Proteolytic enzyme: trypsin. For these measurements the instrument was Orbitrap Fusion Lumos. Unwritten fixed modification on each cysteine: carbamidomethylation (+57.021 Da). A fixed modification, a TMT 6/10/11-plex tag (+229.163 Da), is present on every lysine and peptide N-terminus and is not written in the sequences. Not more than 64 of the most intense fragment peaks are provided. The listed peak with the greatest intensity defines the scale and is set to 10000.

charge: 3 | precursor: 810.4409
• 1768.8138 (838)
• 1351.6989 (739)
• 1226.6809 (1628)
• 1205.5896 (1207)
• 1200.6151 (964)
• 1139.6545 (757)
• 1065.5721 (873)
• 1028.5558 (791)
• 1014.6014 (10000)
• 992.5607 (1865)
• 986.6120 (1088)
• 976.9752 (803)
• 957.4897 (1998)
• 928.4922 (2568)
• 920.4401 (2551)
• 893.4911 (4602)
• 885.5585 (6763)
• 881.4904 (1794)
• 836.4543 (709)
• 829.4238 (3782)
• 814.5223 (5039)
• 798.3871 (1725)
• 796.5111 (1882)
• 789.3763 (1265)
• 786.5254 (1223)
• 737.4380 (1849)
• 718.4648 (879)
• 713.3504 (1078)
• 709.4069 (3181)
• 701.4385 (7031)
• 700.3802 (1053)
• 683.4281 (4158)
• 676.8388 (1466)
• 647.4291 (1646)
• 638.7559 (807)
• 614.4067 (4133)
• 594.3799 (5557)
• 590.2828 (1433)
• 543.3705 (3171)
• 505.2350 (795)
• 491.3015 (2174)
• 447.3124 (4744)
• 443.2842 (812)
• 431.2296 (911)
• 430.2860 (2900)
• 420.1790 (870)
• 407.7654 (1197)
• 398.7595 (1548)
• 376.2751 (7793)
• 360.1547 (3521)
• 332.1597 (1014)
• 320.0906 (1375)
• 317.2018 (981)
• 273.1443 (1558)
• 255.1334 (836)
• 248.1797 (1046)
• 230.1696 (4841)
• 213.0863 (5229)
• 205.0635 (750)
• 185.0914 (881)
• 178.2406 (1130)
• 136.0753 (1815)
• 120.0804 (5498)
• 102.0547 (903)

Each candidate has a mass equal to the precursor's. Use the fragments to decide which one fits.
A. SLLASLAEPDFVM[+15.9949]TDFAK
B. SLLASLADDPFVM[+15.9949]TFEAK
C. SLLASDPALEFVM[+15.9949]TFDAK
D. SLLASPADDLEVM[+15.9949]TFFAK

Answer: A, SLLASLAEPDFVM[+15.9949]TDFAK. Per candidate, the matched b and y ions number 14 for A, 9 for B, 10 for C and 8 for D.

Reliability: 0.99
Labelled peaks:
ion	m/z
E immonium	102.0547
F immonium	120.0804
internal-PD-CO	185.0914
internal-PD	213.0863
whole tag	230.1696
b1	317.2018
internal-PDF	360.1547
y1	376.2751
b2	430.2860
y2	447.3124
b3	543.3705
y3	594.3799
b4	614.4067
b5-H2O	683.4281
b5	701.4385
y4	709.4069
a6	786.5254
b6-H2O	796.5111
b6	814.5223
b7	885.5585
y6-CH4SO	893.4911
y6	957.4897
a8	986.6120
y7-CH4SO	992.5607
b8	1014.6014
b10	1226.6809
y10-CH4SO	1351.6989